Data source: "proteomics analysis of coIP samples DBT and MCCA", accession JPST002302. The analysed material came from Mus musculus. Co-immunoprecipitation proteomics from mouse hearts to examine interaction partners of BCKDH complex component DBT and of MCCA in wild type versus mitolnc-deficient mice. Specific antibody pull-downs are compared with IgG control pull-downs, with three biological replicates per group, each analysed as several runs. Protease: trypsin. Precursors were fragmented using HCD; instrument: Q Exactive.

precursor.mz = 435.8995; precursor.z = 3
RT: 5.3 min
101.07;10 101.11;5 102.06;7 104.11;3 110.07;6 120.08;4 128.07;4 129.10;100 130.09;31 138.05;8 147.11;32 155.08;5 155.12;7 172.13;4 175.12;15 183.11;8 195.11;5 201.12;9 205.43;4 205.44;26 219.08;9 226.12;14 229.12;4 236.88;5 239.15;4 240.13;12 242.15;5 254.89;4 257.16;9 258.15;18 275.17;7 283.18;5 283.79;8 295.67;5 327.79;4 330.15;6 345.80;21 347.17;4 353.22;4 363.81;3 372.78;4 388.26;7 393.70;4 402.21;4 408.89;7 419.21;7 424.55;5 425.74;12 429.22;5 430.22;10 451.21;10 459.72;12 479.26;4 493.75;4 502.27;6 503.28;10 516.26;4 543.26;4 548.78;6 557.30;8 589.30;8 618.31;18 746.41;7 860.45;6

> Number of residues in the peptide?
Its length is 11 residues.

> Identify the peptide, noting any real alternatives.
KAM(ox)VNKDDIQK, 0.99

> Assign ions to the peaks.
129.10 y1-18 | 147.11 y1 | 130.09 y1-17 | 258.15 y2-17 | 618.31 y5 | 459.72 b8^2 | 451.21 b8-17^2 | 430.22 parent-17^3 | 101.07 imm(Q) | 503.28 y4 | 257.16 y2-18 | 183.11 b2-17 | 557.30 y10-64^2 | 589.30 y10^2 | 275.17 y2 | 746.41 y6 | 388.26 y3 | 330.15 b3-17 | 860.45 y7 | 283.18 b3-64 | 429.22 b4-17 | 101.11 a1 | 543.26 b5-17 | 393.70 b7-17^2 | 347.17 b3 | 402.21 b7^2 | 516.26 b9^2

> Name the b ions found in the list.
b3, b7, b8 and b9.

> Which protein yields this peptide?
Myosin-10 (Myh10, Q61879), residues 68 to 78.